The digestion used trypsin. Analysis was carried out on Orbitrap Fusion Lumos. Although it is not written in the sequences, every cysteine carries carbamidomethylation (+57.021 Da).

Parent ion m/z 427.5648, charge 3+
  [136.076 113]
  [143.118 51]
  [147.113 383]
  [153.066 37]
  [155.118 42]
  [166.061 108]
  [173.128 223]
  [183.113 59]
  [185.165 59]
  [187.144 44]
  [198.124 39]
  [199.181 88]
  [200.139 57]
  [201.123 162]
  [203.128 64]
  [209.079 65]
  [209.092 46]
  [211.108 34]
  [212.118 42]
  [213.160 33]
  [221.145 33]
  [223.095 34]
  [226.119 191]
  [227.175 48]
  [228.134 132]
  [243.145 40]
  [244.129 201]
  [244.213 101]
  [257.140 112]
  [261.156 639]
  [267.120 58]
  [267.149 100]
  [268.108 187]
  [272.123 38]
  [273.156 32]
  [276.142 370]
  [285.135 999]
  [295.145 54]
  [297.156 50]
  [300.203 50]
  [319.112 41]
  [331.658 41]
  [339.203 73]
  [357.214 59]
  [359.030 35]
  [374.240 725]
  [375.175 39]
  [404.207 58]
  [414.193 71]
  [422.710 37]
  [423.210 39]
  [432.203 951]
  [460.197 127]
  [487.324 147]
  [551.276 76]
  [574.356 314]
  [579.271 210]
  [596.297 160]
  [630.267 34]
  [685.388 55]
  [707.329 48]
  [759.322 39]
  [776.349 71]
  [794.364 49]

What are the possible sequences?
1. FHFFQSILNK (confident, 99%)

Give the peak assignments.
{"y1": 147.11, "internal SI-CO": 173.13, "internal SI-H2O": 183.11, "internal IL-CO": 199.18, "internal LN-CO": 200.14, "internal SI": 201.12, "internal IL": 227.18, "internal LN": 228.13, "y2-H2O": 243.15, "y2-NH3": 244.13, "a2": 257.14, "y2": 261.16, "internal FF-CO": 267.15, "b2": 285.14, "internal FF": 295.15, "y3-NH3": 357.21, "y3": 374.24, "a3": 404.21, "b3-H2O": 414.19, "b3": 432.20, "y4": 487.32, "a4": 551.28, "y5": 574.36, "b4": 579.27, "y6-NH3": 685.39, "b5": 707.33, "b6-H2O": 776.35, "b6": 794.36}

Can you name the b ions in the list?
b2, b3, b4, b5 and b6.